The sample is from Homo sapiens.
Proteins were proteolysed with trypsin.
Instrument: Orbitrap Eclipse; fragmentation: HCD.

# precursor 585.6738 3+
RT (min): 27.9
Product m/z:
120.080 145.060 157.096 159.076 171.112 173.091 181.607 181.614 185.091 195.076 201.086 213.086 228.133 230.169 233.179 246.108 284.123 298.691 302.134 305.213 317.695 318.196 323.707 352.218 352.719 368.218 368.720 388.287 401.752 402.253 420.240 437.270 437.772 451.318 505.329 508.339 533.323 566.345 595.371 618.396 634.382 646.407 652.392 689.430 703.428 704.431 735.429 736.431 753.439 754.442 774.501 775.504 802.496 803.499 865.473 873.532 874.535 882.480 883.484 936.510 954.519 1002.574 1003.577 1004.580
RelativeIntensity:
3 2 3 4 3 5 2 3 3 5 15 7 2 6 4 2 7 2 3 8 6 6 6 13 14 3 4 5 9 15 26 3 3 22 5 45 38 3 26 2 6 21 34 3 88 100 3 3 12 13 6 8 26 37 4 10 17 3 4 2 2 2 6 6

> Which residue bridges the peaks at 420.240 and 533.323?
With a residue mass of 113.084, leucine or isoleucine (L/I) matches the gap of 113.083.

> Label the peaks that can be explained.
{"b4": 703.428, "y2": 508.339, "b2": 533.323, "y4": 652.392, "y3": 595.371, "b1": 420.240, "b5": 802.496, "y1": 451.318, "b3": 646.407, "internal AE": 201.086, "y5": 753.439, "b6": 873.532, "cleaved tag": 305.213, "internal AET-H2O": 284.123, "y4-H2O²⁺": 317.695, "y4-H2O": 634.382, "a5": 774.501, "internal AE-CO": 173.091, "a2": 505.329, "internal TG": 159.076, "y5-H2O²⁺": 368.218, "internal AET": 302.134, "y5-H2O": 735.429, "y6": 882.480, "internal GV": 157.096, "internal IG": 171.112, "internal GVA": 228.133, "internal GS": 145.060, "b7": 1002.574, "internal TGS": 246.108}

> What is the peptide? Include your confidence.
(tmtpro)-DIIGVAETGSGK(tmtpro) - very high

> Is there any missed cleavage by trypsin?
Missed cleavages: none.

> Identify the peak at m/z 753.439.
The peak at m/z 753.439 is y5: the last 5 residues (TGSGK), charge 1+.

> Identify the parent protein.
Probable ATP-dependent RNA helicase DDX23 (DDX23, Q9BUQ8), residues 430 to 441.